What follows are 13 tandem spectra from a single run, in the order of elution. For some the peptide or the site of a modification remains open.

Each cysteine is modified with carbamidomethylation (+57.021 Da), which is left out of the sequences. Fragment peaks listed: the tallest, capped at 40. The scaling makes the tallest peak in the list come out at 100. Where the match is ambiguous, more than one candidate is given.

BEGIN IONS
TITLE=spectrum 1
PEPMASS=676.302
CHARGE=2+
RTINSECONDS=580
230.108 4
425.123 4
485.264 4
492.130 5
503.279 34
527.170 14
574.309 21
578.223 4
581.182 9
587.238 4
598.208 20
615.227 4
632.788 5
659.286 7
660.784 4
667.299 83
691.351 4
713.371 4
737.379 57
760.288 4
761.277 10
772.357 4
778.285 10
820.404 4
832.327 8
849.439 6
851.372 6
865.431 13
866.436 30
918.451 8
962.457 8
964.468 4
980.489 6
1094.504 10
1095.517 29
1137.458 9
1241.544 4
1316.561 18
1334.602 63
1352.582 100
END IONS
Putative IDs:
1. QEDNGAYAPTSAK | 0.90
Interpreted peaks:
  667.299 p-H2O^2
  737.379 y_7
  503.279 y_5
  574.309 y_6
  598.208 b_6-NH3
  527.170 b_5-NH3
  865.431 y_9
  761.277 b_7-NH3
  778.285 b_7
  1094.504 y_11
  832.327 b_8-NH3
  962.457 y_10-NH3
  230.108 a_2
  615.227 b_6
  760.288 b_7-H2O
  587.238 a_6
  485.264 y_5-H2O

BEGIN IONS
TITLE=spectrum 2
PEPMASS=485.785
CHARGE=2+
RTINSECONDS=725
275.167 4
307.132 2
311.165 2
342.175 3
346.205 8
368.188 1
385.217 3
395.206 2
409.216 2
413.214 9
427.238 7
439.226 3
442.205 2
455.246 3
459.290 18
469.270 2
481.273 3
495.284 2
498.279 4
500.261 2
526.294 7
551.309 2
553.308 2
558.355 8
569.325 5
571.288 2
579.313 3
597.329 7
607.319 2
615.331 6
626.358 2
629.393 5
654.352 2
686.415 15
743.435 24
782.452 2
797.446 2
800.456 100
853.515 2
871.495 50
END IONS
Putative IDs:
1. VAGGGAVLAAGK | 0.99
Interpreted peaks:
  800.456 y_10
  871.495 y_11
  743.435 y_9
  459.290 y_5
  686.415 y_8
  413.214 b_6
  558.355 y_6
  346.205 y_4
  629.393 y_7
  275.167 y_3
  385.217 a_6
  342.175 b_5
  395.206 b_6-H2O

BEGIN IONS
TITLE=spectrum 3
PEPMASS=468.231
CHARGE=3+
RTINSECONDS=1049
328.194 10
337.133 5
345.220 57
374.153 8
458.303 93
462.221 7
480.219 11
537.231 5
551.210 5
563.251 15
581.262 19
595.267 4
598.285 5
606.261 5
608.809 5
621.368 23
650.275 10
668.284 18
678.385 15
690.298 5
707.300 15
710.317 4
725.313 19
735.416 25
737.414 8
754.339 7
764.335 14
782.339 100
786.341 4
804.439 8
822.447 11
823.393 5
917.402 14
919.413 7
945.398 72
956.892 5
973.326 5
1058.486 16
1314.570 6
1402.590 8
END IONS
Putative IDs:
1. ADHGVTSGGYLIGR | 0.90
Interpreted peaks:
  782.339 b_9
  458.303 y_4
  945.398 b_10
  345.220 y_3
  735.416 y_7
  621.368 y_5
  725.313 b_8
  581.262 b_6
  668.284 b_7
  1058.486 b_11
  707.300 b_8-H2O
  678.385 y_6
  563.251 b_6-H2O
  917.402 a_10
  764.335 b_9-H2O
  822.447 y_8
  480.219 b_5
  328.194 y_3-NH3
  650.275 b_7-H2O
  804.439 y_8-H2O
  754.339 a_9
  608.809 y_12^2

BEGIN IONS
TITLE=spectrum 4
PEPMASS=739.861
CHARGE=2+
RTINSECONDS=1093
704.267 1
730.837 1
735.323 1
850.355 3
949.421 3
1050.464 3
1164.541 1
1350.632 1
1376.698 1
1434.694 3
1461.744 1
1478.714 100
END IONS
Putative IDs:
1. KDDSEESVSLLEK | 0.60
2. none of these | 0.40
Interpreted peaks:
  1478.714 p
  1350.632 y_12
  704.267 b_6

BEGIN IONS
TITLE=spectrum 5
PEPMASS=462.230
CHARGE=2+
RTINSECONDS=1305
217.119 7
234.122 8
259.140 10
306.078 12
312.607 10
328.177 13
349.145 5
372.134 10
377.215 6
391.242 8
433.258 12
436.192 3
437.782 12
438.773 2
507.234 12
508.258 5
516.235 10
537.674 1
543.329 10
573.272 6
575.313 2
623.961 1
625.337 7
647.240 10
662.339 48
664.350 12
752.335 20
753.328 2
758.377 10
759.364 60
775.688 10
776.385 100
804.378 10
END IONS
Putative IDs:
1. FNSWLEK | 0.80
2. none of these | 0.20
Interpreted peaks:
  776.385 y_6
  759.364 y_6-NH3
  662.339 y_5
  758.377 y_6-H2O
  234.122 a_2
  349.145 b_3
  575.313 y_4

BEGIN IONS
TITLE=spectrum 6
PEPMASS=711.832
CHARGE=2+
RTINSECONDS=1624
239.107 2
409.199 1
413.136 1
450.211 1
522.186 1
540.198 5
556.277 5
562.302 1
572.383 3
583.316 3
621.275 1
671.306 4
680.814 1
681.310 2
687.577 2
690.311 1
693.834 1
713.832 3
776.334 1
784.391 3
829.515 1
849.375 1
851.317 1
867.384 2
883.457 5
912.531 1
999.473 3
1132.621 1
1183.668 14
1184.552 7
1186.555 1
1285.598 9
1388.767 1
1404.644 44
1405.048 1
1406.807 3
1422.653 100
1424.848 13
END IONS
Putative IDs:
1. HTDADVIDFYAR | 0.99
Interpreted peaks:
  1422.653 p
  1285.598 y_11
  1184.552 y_10
  540.198 b_5
  556.277 y_4
  883.457 y_7
  671.306 y_5
  784.391 y_6
  867.384 b_8
  239.107 b_2
  849.375 b_8-H2O
  522.186 b_5-H2O

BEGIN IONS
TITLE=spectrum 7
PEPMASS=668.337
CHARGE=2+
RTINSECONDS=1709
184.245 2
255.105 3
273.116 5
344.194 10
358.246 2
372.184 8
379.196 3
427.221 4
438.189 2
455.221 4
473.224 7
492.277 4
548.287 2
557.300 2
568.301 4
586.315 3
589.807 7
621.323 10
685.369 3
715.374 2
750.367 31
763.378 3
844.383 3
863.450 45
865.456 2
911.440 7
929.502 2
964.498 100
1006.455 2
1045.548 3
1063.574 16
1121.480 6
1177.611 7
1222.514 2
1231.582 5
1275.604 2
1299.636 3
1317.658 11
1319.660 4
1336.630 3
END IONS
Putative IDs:
1. ASNVTIEEIMTK | 0.99
Interpreted peaks:
  964.498 y_8
  863.450 y_7
  750.367 y_6
  1063.574 y_9
  621.323 y_5
  372.184 b_4
  1177.611 y_10
  473.224 b_5
  273.116 b_3
  568.301 b_6-H2O
  455.221 b_5-H2O
  492.277 y_4
  379.196 y_3
  586.315 b_6
  844.383 b_8
  1045.548 y_9-H2O
  255.105 b_3-H2O
  715.374 b_7

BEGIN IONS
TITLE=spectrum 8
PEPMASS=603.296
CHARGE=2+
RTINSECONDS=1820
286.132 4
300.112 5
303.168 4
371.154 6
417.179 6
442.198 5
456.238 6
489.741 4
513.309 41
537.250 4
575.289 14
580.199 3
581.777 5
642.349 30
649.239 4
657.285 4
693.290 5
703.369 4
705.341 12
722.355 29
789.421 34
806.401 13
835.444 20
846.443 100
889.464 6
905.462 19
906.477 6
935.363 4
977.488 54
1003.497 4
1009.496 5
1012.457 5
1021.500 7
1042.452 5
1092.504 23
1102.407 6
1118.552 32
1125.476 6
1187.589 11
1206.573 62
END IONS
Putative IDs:
1. SPDALFANGWK | 0.99
Interpreted peaks:
  1118.552 y_10
  722.355 y_6
  835.444 y_7
  575.289 y_5
  1021.500 y_9
  371.154 b_4
  906.477 y_8
  300.112 b_3
  1042.452 b_10-NH3
  1003.497 y_9-H2O

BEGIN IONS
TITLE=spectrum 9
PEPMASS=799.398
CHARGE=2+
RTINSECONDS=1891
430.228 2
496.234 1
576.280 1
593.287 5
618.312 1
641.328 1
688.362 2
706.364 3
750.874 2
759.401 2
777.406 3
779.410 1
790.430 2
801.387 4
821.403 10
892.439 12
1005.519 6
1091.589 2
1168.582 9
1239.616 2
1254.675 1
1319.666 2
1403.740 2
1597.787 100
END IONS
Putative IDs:
1. SGTLAYLAPEVYEGK | 0.90
Interpreted peaks:
  892.439 y_8
  821.403 y_7
  1168.582 y_10
  1005.519 y_9
  593.287 b_6
  706.364 b_7
  777.406 b_8
  430.228 b_5
  759.401 b_8-H2O
  1239.616 y_11
  688.362 b_7-H2O
  576.280 y_10-NH3^2
  496.234 y_4

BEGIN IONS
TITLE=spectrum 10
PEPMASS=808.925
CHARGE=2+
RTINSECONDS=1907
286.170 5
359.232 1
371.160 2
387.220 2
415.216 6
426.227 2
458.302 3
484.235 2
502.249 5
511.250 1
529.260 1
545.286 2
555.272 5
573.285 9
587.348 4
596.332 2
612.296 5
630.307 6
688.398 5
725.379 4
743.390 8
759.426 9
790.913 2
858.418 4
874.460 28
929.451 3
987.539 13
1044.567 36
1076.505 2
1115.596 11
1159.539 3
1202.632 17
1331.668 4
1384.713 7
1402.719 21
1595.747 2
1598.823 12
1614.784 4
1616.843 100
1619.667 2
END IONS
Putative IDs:
1. TLAESAGLDATEVLAR | 0.99
Interpreted peaks:
  1616.843 p
  1044.567 y_10
  874.460 y_8
  1402.719 y_14
  1202.632 y_12
  987.539 y_9
  1115.596 y_11
  573.285 b_6
  759.426 y_7
  743.390 b_8
  1384.713 y_14-H2O
  630.307 b_7
  415.216 b_4
  502.249 b_5
  688.398 y_6
  286.170 b_3
  555.272 b_6-H2O
  612.296 b_7-H2O
  1331.668 y_13
  725.379 b_8-H2O
  858.418 b_9
  587.348 y_5
  458.302 y_4
  929.451 b_10
  1159.539 b_12
  545.286 a_6
  484.235 b_5-H2O
  387.220 a_4
  359.232 y_3

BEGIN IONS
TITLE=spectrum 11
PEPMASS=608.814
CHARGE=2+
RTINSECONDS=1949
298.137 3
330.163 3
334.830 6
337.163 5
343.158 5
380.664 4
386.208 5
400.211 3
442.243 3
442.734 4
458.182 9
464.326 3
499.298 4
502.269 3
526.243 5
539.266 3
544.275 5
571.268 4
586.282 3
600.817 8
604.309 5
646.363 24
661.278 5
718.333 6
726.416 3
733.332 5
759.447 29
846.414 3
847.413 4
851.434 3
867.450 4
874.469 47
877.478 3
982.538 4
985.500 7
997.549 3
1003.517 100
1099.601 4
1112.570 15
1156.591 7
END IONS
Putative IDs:
1. NVEDLFLNPR | 0.99
Interpreted peaks:
  1003.517 y_8
  874.469 y_7
  759.447 y_6
  646.363 y_5
  458.182 b_4
  985.500 y_8-H2O
  718.333 b_6
  386.208 y_3
  343.158 b_3
  571.268 b_5
  499.298 y_4
  502.269 y_8^2

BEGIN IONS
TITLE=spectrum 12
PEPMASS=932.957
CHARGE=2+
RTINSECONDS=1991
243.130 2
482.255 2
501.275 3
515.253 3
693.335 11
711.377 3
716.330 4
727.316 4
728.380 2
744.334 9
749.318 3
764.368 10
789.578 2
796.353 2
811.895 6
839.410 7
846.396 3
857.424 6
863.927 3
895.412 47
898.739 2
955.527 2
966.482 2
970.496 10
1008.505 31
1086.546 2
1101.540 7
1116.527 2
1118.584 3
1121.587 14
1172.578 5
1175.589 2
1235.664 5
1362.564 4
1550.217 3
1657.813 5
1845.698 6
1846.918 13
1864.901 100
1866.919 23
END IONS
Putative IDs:
1. LEDEGSLLIMAGTESTAK | 0.90
Interpreted peaks:
  1864.901 p
  895.412 y_9
  1008.505 y_10
  1121.587 y_11
  693.335 y_7
  970.496 b_9
  764.368 y_8
  744.334 b_7
  839.410 b_8-H2O
  1101.540 b_10
  811.895 y_16^2
  857.424 b_8
  1172.578 b_11
  243.130 b_2

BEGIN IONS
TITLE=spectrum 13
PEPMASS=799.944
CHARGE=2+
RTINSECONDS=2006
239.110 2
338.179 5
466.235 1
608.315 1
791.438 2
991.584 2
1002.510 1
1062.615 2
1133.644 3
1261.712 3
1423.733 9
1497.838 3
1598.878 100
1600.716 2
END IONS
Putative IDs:
1. THVQAASLFDVGILK | 0.90
Interpreted peaks:
  1598.878 p
  338.179 b_3
  1497.838 y_14
  1133.644 y_11
  1261.712 y_12
  1062.615 y_10
  791.438 p-NH3^2
  239.110 b_2
  991.584 y_9
  608.315 b_6
  466.235 b_4

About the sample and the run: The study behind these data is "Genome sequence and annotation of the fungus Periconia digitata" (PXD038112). This one is from Periconia digitata. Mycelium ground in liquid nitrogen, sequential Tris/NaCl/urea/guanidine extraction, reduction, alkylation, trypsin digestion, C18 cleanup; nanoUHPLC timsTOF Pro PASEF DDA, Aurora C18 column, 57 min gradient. Conditions of this sample: strain: Y3 (CNCM I-4278); material: mycelium. The protease here was trypsin. Instrument of acquisition: timsTOF Pro.